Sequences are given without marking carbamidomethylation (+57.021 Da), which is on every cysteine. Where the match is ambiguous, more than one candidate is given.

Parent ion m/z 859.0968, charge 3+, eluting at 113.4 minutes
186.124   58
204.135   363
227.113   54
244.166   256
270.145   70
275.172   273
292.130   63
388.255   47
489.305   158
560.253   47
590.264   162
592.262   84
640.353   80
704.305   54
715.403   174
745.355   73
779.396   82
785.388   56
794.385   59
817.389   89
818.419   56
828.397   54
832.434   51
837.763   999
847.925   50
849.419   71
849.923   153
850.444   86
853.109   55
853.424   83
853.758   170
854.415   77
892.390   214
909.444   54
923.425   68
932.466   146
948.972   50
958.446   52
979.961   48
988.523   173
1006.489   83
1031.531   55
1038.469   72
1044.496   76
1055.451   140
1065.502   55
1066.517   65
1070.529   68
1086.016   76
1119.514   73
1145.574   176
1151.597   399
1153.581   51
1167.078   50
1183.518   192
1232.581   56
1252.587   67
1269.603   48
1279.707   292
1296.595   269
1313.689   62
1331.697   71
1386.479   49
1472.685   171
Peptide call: SRAEAETM(ox)YQIKYEELQTLAGK
Assignment confidence: near certain, 99%
Mods: oxidation on M8 | Chemical formula: C111H179N29O39S | Mass error: +1.9 ppm | Share of listed intensity explained: 59% | Backbone bonds with an ion: 14 of 21 | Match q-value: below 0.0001 | Source protein: Keratin, type II cytoskeletal 8 (Krt8, P11679) | Observed mass: 2574.269 Da | Stretches of unproven order: S1-E4, A5-T7, G21-K22
Fragment annotation: 204.14 [y2+] | 275.17 [y3+] | 388.26 [y4+] | 489.31 [y5+] | 988.52 [y9+] | 1151.60 [y10+] | 1279.71 [y11+] | 640.35 [y11++] | 1066.52 [y18++] | 745.36 [b7+] | 892.39 [b8+] | 1055.45 [b9+] | 1183.52 [b10+] | 592.26 [b10++] | 1296.60 [b11+] | 794.39 [b13++] | 923.43 [b15++] | 979.96 [b16++] | 186.12 [y2-H2O+] | 227.11 [b2-NH3+] | 1119.51 [b10-CH4SO+] | 1086.02 [b18-NH3++] | 837.76 [precursor-CH4SO+++] | 853.42 [precursor-NH3+++] | 292.13 [internal-YQ] | 853.76 [precursor-NH3+++ M+1]

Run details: Sample origin: Mus musculus. The proteins underwent trypsin digestion. Tandem mass spectra were obtained on Q Exactive by means of HCD fragmentation.